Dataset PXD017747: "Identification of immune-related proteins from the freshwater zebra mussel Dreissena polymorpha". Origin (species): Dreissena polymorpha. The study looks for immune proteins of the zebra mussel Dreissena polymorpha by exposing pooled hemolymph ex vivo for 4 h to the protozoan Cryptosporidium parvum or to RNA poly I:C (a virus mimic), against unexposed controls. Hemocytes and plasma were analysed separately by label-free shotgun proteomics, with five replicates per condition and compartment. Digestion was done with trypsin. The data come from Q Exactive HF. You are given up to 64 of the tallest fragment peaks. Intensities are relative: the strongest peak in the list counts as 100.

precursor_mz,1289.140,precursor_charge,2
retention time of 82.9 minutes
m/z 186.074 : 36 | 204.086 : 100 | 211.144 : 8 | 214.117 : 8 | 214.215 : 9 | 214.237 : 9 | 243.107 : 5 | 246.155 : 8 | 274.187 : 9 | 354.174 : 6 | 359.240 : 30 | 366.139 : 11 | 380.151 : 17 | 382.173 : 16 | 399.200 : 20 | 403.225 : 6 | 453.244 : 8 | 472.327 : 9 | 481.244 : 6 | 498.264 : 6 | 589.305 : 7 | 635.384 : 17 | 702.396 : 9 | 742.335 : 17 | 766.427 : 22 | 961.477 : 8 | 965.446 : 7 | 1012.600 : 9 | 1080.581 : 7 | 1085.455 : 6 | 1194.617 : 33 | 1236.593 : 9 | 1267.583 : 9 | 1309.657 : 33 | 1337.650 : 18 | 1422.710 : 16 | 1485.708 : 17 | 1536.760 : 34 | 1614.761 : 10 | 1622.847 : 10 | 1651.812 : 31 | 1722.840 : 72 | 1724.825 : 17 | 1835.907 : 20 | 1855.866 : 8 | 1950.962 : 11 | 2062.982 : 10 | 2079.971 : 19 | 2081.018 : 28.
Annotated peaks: {"internal NV": 214.117, "internal QN": 243.107, "y2": 246.155, "y3": 359.240, "b4-NH3": 382.173, "b4": 399.200, "y4": 472.327, "b5-NH3": 481.244, "b5": 498.264, "y5": 635.384, "b7": 742.335, "y6": 766.427, "y9": 1080.581, "y10": 1194.617, "y11": 1309.657, "y13": 1536.760, "y14": 1651.812, "y15": 1722.840, "y16": 1835.907, "y17": 1950.962, "y18-NH3": 2062.982, "y18": 2079.971}
ID: VGQNVEDIADNLDNSQVMYILAR [near certain]
Matched intensity: 52%
Cleavages seen: 15 of 22
Organism: Dreissena polymorpha
Precursor neutral mass: 2576.265 Da
Residues whose order the peaks leave open: V1-N4, N11-L12, S15-V17, A22-R23